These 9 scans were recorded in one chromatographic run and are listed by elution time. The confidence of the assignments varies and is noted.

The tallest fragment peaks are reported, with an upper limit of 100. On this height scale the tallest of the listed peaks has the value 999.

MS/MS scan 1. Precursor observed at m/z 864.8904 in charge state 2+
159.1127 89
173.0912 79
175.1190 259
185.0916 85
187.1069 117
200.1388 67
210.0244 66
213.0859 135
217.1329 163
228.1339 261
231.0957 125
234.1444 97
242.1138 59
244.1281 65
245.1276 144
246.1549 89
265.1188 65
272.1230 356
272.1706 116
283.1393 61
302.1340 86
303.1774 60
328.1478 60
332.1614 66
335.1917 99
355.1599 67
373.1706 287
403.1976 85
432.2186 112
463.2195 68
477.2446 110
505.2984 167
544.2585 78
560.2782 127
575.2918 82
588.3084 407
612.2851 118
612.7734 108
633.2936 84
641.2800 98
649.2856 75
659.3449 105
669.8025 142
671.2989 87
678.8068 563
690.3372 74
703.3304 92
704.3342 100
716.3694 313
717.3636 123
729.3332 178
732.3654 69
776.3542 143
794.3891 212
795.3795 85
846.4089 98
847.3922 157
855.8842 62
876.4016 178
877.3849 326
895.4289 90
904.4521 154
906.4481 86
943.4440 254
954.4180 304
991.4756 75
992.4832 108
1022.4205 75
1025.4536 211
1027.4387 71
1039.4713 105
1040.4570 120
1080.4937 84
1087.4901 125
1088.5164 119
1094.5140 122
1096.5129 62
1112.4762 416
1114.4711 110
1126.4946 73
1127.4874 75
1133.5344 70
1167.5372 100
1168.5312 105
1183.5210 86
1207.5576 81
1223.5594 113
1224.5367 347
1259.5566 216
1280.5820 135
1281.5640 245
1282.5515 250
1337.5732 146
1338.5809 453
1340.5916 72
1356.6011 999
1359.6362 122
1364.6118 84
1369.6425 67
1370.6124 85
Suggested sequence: AAETPFSAC(cam)SSDGLTSK
P(correct): 0.99
Close rivals: none in contention
Marked peaks:
| m/z | ion |
|---|---|
| 234.1444 | y2+ |
| 244.1281 | a3+ |
| 272.1230 | b3+ |
| 302.1340 | AET internal |
| 328.1478 | ETP internal |
| 332.1614 | PFS internal |
| 335.1917 | y3+ |
| 355.1599 | b4-H2O+ |
| 373.1706 | b4+ |
| 403.1976 | PFSA internal |
| 505.2984 | y5+ |
| 669.8025 | y13-H2O++ |
| 678.8068 | y13++ |
| 690.3372 | y7-NH3+ |
| 729.3332 | y14++ |
| 794.3891 | y8+ |
| 855.8842 | prec-H2O++ |
| 954.4180 | y9+ |
| 1022.4205 | b10+ |
| 1025.4536 | y10+ |
| 1112.4762 | y11+ |
| 1259.5566 | y12+ |
| 1356.6011 | y13+ |

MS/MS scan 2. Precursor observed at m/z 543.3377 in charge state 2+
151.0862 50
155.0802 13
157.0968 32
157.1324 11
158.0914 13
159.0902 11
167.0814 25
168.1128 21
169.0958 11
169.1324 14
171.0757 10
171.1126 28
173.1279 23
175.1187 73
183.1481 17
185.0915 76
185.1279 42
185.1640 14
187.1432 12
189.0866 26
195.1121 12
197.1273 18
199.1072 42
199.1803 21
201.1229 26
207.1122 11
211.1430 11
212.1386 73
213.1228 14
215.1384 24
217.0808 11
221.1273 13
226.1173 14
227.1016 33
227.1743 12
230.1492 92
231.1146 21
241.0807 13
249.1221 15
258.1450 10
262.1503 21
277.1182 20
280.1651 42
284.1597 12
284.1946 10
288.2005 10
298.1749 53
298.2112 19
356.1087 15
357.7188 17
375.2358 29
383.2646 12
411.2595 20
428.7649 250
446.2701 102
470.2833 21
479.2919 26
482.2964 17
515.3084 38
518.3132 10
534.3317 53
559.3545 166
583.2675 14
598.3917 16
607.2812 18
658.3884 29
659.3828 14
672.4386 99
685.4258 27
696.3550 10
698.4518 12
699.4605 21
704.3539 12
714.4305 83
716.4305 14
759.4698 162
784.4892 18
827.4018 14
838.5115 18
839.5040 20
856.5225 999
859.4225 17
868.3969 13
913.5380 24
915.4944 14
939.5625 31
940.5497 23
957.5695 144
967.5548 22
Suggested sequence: KTPSILALSR
P(correct): 0.99
Close rivals: none in contention
Marked peaks:
| m/z | ion |
|---|---|
| 157.0968 | PS-CO internal |
| 157.1324 | LA-CO internal |
| 158.0914 | y1-NH3+ |
| 167.0814 | PS-H2O internal |
| 171.1126 | TP-CO internal |
| 173.1279 | SI-CO internal |
| 175.1187 | y1+ |
| 185.0915 | PS internal |
| 185.1279 | LA internal |
| 199.1072 | TP internal |
| 199.1803 | IL-CO internal |
| 201.1229 | SI internal |
| 212.1386 | b2-H2O+ |
| 213.1228 | b2-NH3+ |
| 227.1743 | IL internal |
| 230.1492 | b2+ |
| 262.1503 | y2+ |
| 280.1651 | PSI-H2O internal |
| 298.1749 | PSI internal |
| 298.2112 | ILA internal |
| 375.2358 | y3+ |
| 411.2595 | PSIL internal |
| 428.7649 | y8++ |
| 446.2701 | y4+ |
| 470.2833 | y9-H2O++ |
| 479.2919 | y9++ |
| 482.2964 | PSILA internal |
| 534.3317 | prec-H2O++ |
| 559.3545 | y5+ |
| 672.4386 | y6+ |
| 759.4698 | y7+ |
| 838.5115 | y8-H2O+ |
| 839.5040 | y8-NH3+ |
| 856.5225 | y8+ |
| 939.5625 | y9-H2O+ |
| 940.5497 | y9-NH3+ |
| 957.5695 | y9+ |

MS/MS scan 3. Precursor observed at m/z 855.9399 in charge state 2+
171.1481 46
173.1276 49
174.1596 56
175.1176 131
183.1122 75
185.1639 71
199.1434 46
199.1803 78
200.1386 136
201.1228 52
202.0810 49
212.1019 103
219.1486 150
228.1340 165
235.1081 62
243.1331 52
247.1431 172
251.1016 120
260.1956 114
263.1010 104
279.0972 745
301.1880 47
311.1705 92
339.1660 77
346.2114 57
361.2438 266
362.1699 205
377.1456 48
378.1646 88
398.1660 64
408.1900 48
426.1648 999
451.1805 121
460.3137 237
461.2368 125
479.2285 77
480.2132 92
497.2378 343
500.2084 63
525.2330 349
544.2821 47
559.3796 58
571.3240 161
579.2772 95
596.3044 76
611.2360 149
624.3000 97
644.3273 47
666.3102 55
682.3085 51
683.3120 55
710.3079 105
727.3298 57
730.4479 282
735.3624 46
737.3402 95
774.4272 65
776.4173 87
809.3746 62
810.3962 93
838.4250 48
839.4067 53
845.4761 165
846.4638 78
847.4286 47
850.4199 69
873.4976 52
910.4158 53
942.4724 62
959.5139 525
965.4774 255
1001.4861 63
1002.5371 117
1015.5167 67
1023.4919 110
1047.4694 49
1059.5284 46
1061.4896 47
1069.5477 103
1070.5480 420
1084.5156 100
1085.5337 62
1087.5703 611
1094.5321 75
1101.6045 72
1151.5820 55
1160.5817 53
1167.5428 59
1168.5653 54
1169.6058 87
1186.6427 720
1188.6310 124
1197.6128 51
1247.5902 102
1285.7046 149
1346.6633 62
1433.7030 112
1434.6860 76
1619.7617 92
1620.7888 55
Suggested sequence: YDFVVQNDGNVVTLK
P(correct): 0.99
Close rivals: none in contention
Marked peaks:
| m/z | ion |
|---|---|
| 171.1481 | VV-CO internal |
| 173.1276 | VT-CO internal |
| 183.1122 | VT-H2O internal |
| 199.1434 | VV internal |
| 200.1386 | VQ-CO internal |
| 201.1228 | VT internal |
| 219.1486 | FV-CO internal |
| 228.1340 | VQ internal |
| 235.1081 | DF-CO internal |
| 247.1431 | FV internal |
| 251.1016 | a2+ |
| 260.1956 | y2+ |
| 263.1010 | DF internal |
| 279.0972 | b2+ |
| 346.2114 | FVV internal |
| 361.2438 | y3+ |
| 362.1699 | DFV internal |
| 398.1660 | a3+ |
| 426.1648 | b3+ |
| 460.3137 | y4+ |
| 461.2368 | DFVV internal |
| 497.2378 | a4+ |
| 525.2330 | b4+ |
| 544.2821 | y10++ |
| 559.3796 | y5+ |
| 596.3044 | a5+ |
| 624.3000 | b5+ |
| 730.4479 | y7+ |
| 845.4761 | y8+ |
| 847.4286 | prec-NH3++ |
| 959.5139 | y9+ |
| 1069.5477 | y10-H2O+ |
| 1070.5480 | y10-NH3+ |
| 1087.5703 | y10+ |
| 1169.6058 | y11-NH3+ |
| 1186.6427 | y11+ |
| 1285.7046 | y12+ |

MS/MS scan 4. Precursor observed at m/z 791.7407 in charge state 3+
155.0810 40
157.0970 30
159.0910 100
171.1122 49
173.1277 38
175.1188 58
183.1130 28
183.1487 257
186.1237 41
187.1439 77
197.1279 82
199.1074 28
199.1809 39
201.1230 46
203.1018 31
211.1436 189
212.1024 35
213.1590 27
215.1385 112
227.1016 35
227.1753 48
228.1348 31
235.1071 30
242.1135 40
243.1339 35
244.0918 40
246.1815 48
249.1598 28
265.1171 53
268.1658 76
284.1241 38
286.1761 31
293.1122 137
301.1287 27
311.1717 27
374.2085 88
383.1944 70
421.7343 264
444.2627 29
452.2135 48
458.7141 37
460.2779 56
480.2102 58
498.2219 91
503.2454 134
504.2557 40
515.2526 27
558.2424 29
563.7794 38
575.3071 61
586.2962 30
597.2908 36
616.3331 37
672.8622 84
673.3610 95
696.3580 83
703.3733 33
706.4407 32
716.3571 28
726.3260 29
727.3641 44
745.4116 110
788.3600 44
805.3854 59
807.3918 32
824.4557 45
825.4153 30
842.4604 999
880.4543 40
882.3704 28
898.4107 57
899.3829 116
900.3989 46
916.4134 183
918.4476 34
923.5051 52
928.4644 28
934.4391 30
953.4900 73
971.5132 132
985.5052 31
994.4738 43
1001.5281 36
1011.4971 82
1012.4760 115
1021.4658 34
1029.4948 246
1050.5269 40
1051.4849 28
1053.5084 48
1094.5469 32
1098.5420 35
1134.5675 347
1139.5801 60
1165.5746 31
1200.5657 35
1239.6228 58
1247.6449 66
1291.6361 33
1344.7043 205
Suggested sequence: ITAWNSDQLPIYEPGLDDVVK
P(correct): 0.99
Close rivals: none in contention
Marked peaks:
| m/z | ion |
|---|---|
| 155.0810 | PG internal |
| 159.0910 | imm W |
| 171.1122 | GL internal |
| 173.1277 | y3++ |
| 183.1487 | LP-CO internal |
| 187.1439 | a2+ |
| 197.1279 | b2-H2O+ |
| 199.1074 | EP-CO internal |
| 211.1436 | LP internal |
| 215.1385 | b2+ |
| 227.1016 | EP internal |
| 244.0918 | DQ internal |
| 246.1815 | y2+ |
| 265.1171 | YE-CO internal |
| 268.1658 | b3-H2O+ |
| 284.1241 | EPG internal |
| 286.1761 | b3+ |
| 293.1122 | YE internal |
| 301.1287 | WN internal |
| 374.2085 | PIY internal |
| 383.1944 | PGLD internal |
| 421.7343 | y8++ |
| 460.2779 | y4+ |
| 498.2219 | PGLDD internal |
| 575.3071 | y5+ |
| 586.2962 | b5+ |
| 597.2908 | PGLDDV internal |
| 672.8622 | y12++ |
| 673.3610 | y12++ isotope |
| 745.4116 | y7+ |
| 788.3600 | b7+ |
| 824.4557 | y8-H2O+ |
| 842.4604 | y8+ |
| 898.4107 | b8-H2O+ |
| 899.3829 | b8-NH3+ |
| 916.4134 | b8+ |
| 953.4900 | y9-H2O+ |
| 971.5132 | y9+ |
| 1011.4971 | b9-H2O+ |
| 1012.4760 | b9-NH3+ |
| 1029.4948 | b9+ |
| 1134.5675 | y10+ |
| 1239.6228 | b11+ |
| 1247.6449 | y11+ |
| 1344.7043 | y12+ |

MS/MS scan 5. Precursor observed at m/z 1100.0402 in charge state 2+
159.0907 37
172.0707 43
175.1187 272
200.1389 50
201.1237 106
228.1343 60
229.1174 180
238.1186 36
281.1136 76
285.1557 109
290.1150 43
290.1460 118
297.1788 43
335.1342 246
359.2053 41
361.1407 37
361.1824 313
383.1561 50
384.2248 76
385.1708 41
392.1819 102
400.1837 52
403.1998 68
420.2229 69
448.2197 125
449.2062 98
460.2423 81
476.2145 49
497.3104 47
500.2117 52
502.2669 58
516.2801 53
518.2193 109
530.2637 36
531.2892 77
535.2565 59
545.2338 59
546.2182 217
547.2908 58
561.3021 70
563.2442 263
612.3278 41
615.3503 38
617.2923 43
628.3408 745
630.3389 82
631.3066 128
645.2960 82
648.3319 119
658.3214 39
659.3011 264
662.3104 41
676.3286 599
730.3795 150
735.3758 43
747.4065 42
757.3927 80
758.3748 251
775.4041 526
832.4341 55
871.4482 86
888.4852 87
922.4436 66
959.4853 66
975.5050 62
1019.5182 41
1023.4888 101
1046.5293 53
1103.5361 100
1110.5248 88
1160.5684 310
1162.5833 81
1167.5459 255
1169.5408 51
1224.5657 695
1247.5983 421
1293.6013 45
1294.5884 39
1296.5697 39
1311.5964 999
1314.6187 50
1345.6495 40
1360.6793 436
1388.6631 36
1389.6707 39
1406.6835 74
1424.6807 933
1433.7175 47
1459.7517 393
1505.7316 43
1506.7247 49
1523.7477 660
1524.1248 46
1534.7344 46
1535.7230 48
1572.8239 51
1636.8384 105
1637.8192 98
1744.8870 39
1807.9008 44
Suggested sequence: DLYGNIVLSGGSTMYPGIADR
P(correct): 0.80
Close rivals: DLYGNIVLSGGSTM(ox)FPGIADR, probability 0.05
Marked peaks under the best match:
| m/z | ion |
|---|---|
| 172.0707 | GN internal |
| 175.1187 | y1+ |
| 200.1389 | NI-CO internal |
| 201.1237 | a2+ |
| 228.1343 | NI internal |
| 229.1174 | b2+ |
| 285.1557 | GNI internal |
| 290.1460 | y2+ |
| 335.1342 | YGN internal |
| 361.1824 | y3+ |
| 384.2248 | GNIV internal |
| 392.1819 | b3+ |
| 448.2197 | LYGN internal |
| 449.2062 | b4+ |
| 531.2892 | y5+ |
| 545.2338 | b5-H2O+ |
| 546.2182 | b5-NH3+ |
| 563.2442 | b5+ |
| 628.3408 | y6+ |
| 648.3319 | a6+ |
| 658.3214 | b6-H2O+ |
| 659.3011 | b6-NH3+ |
| 676.3286 | b6+ |
| 747.4065 | a7+ |
| 757.3927 | b7-H2O+ |
| 758.3748 | b7-NH3+ |
| 775.4041 | b7+ |
| 871.4482 | b8-NH3+ |
| 888.4852 | b8+ |
| 922.4436 | y8+ |
| 975.5050 | b9+ |
| 1023.4888 | y9+ |
| 1110.5248 | y10+ |
| 1167.5459 | y11+ |
| 1224.5657 | y12+ |
| 1311.5964 | y13+ |
| 1406.6835 | y14-H2O+ |
| 1424.6807 | y14+ |
| 1505.7316 | y15-H2O+ |
| 1506.7247 | y15-NH3+ |
| 1523.7477 | y15+ |
| 1636.8384 | y16+ |
| 1807.9008 | y18+ |

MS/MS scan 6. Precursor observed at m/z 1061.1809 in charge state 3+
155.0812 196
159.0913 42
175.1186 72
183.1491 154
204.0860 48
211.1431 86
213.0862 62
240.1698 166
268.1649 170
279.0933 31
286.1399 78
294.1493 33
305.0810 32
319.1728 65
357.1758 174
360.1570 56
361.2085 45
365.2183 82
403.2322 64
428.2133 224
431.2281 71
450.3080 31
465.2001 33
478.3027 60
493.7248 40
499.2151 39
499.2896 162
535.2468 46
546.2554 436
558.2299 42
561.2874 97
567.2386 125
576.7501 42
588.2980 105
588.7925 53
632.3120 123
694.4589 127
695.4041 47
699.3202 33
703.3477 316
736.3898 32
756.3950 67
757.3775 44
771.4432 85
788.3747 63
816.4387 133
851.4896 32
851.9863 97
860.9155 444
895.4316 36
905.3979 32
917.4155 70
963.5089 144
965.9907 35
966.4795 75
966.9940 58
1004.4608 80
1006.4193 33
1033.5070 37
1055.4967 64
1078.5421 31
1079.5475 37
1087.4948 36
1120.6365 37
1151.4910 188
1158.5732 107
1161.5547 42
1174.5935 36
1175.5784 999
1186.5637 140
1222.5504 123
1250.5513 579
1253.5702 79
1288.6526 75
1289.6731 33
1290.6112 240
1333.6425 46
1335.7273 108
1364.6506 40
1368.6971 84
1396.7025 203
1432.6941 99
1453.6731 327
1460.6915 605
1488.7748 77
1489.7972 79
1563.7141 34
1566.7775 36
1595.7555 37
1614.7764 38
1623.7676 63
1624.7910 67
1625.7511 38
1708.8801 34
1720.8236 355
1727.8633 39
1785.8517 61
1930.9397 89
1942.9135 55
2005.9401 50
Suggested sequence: QLRPYM(ox)ESMVPLPGIYDPDFIAANQGSR
P(correct): 0.90
Close rivals: none in contention
Marked peaks:
| m/z | ion |
|---|---|
| 155.0812 | PG internal |
| 175.1186 | y1+ |
| 183.1491 | PL-CO internal |
| 211.1431 | PL internal |
| 213.0862 | DP internal |
| 268.1649 | LPG internal |
| 319.1728 | y3+ |
| 360.1570 | PDF internal |
| 365.2183 | PLPG internal |
| 403.2322 | FIAA internal |
| 431.2281 | PGIY internal |
| 478.3027 | PLPGI internal |
| 546.2554 | PGIYD internal |
| 588.2980 | y11++ |
| 632.3120 | y6+ |
| 703.3477 | y7+ |
| 788.3747 | b6-NH3+ |
| 816.4387 | y8+ |
| 860.9155 | y16++ |
| 917.4155 | b7-NH3+ |
| 963.5089 | y9+ |
| 965.9907 | y18++ |
| 1004.4608 | b8-NH3+ |
| 1055.4967 | prec-NH3+++ |
| 1078.5421 | y10+ |
| 1079.5475 | y10+ isotope |
| 1158.5732 | y11-NH3+ |
| 1175.5784 | y11+ |
| 1253.5702 | y23-H2O++ |
| 1290.6112 | y12+ |
| 1453.6731 | y13+ |
| 1460.6915 | b26++ |
| 1566.7775 | y14+ |
| 1623.7676 | y15+ |
| 1720.8236 | y16+ |
| 1930.9397 | y18+ |

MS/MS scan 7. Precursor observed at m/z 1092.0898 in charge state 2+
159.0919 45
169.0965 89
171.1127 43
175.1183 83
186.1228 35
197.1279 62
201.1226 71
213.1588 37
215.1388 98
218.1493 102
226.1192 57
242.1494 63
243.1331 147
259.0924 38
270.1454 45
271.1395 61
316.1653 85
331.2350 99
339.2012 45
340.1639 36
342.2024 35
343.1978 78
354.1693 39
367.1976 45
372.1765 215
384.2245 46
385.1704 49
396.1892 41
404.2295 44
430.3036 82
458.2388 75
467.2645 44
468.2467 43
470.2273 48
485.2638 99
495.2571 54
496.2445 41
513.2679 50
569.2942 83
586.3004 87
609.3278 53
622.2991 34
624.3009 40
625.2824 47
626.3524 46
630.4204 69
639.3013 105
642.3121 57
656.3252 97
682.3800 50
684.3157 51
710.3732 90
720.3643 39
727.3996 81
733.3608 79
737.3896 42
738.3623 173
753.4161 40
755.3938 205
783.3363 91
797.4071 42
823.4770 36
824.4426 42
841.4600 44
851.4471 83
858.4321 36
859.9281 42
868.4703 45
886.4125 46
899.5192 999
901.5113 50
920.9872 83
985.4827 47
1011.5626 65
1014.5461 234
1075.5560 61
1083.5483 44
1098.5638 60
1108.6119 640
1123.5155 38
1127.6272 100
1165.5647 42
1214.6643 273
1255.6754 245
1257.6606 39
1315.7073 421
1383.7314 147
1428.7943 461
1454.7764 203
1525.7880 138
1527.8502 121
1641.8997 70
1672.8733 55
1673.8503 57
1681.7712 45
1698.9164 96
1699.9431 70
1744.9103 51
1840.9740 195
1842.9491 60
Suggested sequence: LEELGNVLTSLDPGDSIVIAK
P(correct): 0.99
Close rivals: none in contention
Marked peaks:
| m/z | ion |
|---|---|
| 171.1127 | LG internal |
| 201.1226 | y2-NH3+ |
| 213.1588 | VL internal |
| 215.1388 | a2+ |
| 218.1493 | y2+ |
| 243.1331 | b2+ |
| 259.0924 | EE internal |
| 271.1395 | GNV internal |
| 331.2350 | y3+ |
| 354.1693 | b3-H2O+ |
| 372.1765 | b3+ |
| 384.2245 | LGNV internal |
| 430.3036 | y4+ |
| 470.2273 | PGDSI internal |
| 485.2638 | b4+ |
| 569.2942 | PGDSIV internal |
| 630.4204 | y6+ |
| 639.3013 | b6-NH3+ |
| 656.3252 | b6+ |
| 727.3996 | a7+ |
| 737.3896 | b7-H2O+ |
| 738.3623 | b7-NH3+ |
| 755.3938 | b7+ |
| 841.4600 | y17-NH3++ |
| 851.4471 | b8-NH3+ |
| 868.4703 | b8+ |
| 899.5192 | y9+ |
| 1014.5461 | y10+ |
| 1127.6272 | y11+ |
| 1214.6643 | y12+ |
| 1315.7073 | y13+ |
| 1428.7943 | y14+ |
| 1527.8502 | y15+ |
| 1641.8997 | y16+ |
| 1698.9164 | y17+ |

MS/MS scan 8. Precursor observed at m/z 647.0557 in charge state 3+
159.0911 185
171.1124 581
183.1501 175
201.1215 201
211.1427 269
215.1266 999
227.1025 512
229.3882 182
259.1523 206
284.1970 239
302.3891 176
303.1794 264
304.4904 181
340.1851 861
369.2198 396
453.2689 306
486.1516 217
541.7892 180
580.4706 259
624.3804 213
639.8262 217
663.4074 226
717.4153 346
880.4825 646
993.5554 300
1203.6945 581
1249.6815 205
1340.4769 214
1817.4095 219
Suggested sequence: GLLPELLPLLYDQTIIK
P(correct): 0.90
Close rivals: none in contention
Marked peaks:
| m/z | ion |
|---|---|
| 171.1124 | b2+ |
| 284.1970 | b3+ |
| 340.1851 | LPE internal |
| 453.2689 | LLPE internal |
| 663.4074 | PELLPL internal |
| 717.4153 | y6+ |
| 880.4825 | y7+ |
| 993.5554 | y8+ |
| 1203.6945 | y10+ |

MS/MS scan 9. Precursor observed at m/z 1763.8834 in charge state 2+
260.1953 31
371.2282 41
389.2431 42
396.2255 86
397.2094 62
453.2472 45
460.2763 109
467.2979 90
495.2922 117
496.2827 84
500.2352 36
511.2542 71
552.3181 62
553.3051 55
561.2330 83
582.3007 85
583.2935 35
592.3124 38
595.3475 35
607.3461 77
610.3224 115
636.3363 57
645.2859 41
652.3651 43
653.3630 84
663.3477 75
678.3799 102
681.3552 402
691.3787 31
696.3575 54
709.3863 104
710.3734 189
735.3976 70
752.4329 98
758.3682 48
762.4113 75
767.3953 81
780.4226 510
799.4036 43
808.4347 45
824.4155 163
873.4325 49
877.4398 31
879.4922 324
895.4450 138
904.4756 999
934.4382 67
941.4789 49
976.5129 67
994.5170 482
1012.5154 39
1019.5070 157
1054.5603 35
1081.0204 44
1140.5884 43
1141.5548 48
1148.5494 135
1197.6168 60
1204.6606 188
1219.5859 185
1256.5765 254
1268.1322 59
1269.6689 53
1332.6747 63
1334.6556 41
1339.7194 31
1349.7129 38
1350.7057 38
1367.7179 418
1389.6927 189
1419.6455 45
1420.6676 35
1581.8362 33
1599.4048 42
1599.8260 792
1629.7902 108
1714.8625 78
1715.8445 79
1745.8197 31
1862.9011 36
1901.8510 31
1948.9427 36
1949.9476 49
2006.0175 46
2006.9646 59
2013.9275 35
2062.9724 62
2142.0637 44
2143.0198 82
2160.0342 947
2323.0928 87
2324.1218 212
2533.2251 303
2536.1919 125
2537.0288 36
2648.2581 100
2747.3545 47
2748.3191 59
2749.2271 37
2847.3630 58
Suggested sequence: VAGGPLGEVVDPLYPGGSFDPLGLAEDPEAFAELK
P(correct): 0.99
Close rivals: none in contention
Marked peaks:
| m/z | ion |
|---|---|
| 260.1953 | y2+ |
| 371.2282 | y3-H2O+ |
| 389.2431 | y3+ |
| 397.2094 | PLGE internal |
| 460.2763 | y4+ |
| 467.2979 | a6+ |
| 495.2922 | b6+ |
| 552.3181 | b7+ |
| 561.2330 | PGGSFD internal |
| 595.3475 | PLGEVV internal |
| 607.3461 | y5+ |
| 645.2859 | PEAFAE internal |
| 653.3630 | a8+ |
| 663.3477 | b8-H2O+ |
| 678.3799 | y6+ |
| 681.3552 | b8+ |
| 752.4329 | a9+ |
| 762.4113 | b9-H2O+ |
| 780.4226 | b9+ |
| 879.4922 | b10+ |
| 904.4756 | y8+ |
| 976.5129 | b11-H2O+ |
| 994.5170 | b11+ |
| 1019.5070 | y9+ |
| 1148.5494 | y10+ |
| 1204.6606 | b13+ |
| 1219.5859 | y11+ |
| 1332.6747 | y12+ |
| 1339.7194 | a14+ |
| 1349.7129 | b14-H2O+ |
| 1350.7057 | b14-H2O+ isotope |
| 1367.7179 | b14+ |
| 1389.6927 | y13+ |
| 1581.8362 | y15-H2O+ |
| 1599.8260 | y15+ |
| 1714.8625 | y16+ |
| 1948.9427 | y18+ |
| 1949.9476 | y18+ isotope |
| 2006.9646 | b21-H2O+ |
| 2062.9724 | y20+ |
| 2142.0637 | y21-H2O+ |
| 2143.0198 | y21-NH3+ |
| 2160.0342 | y21+ |
| 2323.0928 | y22+ |
| 2533.2251 | y24+ |
| 2648.2581 | y25+ |
| 2747.3545 | y26+ |

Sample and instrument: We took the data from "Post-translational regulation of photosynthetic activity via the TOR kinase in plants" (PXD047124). The specimen is from Nicotiana benthamiana. The sample: material: leaf; treatment: biotin labelling; time: 2 h; extract: streptavidin enrichment of biotinylated proteins. The sample was digested using trypsin. Data were collected with HCD fragmentation on Q Exactive.